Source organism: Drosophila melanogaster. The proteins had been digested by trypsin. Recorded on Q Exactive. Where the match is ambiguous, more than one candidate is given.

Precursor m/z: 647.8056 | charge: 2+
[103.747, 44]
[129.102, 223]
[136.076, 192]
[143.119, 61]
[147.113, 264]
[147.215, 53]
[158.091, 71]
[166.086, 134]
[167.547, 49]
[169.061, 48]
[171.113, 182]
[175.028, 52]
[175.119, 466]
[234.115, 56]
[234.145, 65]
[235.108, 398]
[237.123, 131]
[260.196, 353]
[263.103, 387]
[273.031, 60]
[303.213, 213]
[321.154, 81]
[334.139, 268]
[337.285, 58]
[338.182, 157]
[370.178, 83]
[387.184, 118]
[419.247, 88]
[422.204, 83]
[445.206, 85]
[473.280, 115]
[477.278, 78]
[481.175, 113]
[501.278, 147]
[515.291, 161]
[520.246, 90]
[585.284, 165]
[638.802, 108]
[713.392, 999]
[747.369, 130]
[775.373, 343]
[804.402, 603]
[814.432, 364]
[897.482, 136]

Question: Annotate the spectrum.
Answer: 147.113: y1; 303.213: y2; 515.291: y4; 713.392: y6; 814.432: y7; 263.103: b2; 334.139: b3; 481.175: b4; 129.102: y1-H2O; 897.482: y8-CH4SO; 235.108: a2; 638.802: prec-H2O++

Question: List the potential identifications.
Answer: DFAM(ox)TPTPDRK (0.99)

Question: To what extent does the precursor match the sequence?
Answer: Expected m/z 647.8084; deviation -4.4 ppm.

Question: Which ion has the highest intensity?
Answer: Assignment for m/z 713.392: y6, i.e. the last 6 residues (PTPDRK), charge 1+.

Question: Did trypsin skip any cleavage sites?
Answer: 1 altogether: after R10.